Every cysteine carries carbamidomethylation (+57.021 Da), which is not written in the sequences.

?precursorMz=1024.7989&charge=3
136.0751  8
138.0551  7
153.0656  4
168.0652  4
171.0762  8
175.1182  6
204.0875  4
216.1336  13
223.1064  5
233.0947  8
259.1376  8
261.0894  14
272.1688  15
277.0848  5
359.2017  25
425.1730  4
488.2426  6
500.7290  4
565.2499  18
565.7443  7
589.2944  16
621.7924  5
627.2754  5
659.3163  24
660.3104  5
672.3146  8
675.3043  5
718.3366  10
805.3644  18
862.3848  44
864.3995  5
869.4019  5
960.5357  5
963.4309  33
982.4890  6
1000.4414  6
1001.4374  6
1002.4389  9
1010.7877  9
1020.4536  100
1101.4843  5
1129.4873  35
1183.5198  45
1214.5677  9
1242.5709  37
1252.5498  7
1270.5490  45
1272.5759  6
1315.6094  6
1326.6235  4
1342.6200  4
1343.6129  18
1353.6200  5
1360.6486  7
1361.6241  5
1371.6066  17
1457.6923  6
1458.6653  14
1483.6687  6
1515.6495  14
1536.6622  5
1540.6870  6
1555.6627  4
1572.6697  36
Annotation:
175.1182  y1 +R
272.1688  y2 +P
359.2017  y3 +S
488.2426  y4 +E
589.2944  y5 +T
718.3366  y6 +E
805.3644  y7 +S
862.3848  y8 +G
963.4309  y9 +T
1020.4536  y10 +G
1183.5198  y11 +Y
1270.5490  y12 +S
1371.6066  y13 +T
1515.6495  y15 +GS
1572.6697  y16 +G
277.0848  b2 +M(ox)E
675.3043  b5 +LER
1000.4414  b9
500.7290  b9²⁺
1129.4873  b10 +E
565.2499  b10²⁺
1242.5709  b11 +I
621.7924  b11²⁺
1343.6129  b12 +T
672.3146  b12²⁺
1002.4389  y10-H2O
1252.5498  y12-H2O
1555.6627  y16-NH3
1483.6687  b13-NH3
1540.6870  b14-NH3
259.1376  int. TR(cit)
136.0751  immonium Y
1001.4374  b9 M+1
Sequence: M(ox)ELERPGGNEITR(cit)GGSTSYGTGSETESPR (confidence 0.99)
Calculated monoisotopic mass: 3071.3738 Da | Precursor mass error: +0.3 ppm | Matched intensity: 74% | Backbone bonds with an ion: 21 of 28 | Protein match: Fibrinogen alpha chain (FGA, P02671) | Protein's organism: Homo sapiens

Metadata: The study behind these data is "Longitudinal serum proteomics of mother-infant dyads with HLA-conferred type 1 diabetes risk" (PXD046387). Species: Homo sapiens. Experimental condition: material: cord blood serum; clinical group: HLA-conferred type 1 diabetes risk; time: birth. The peptides result from digestion with trypsin. Setup: Q Exactive HF, HCD.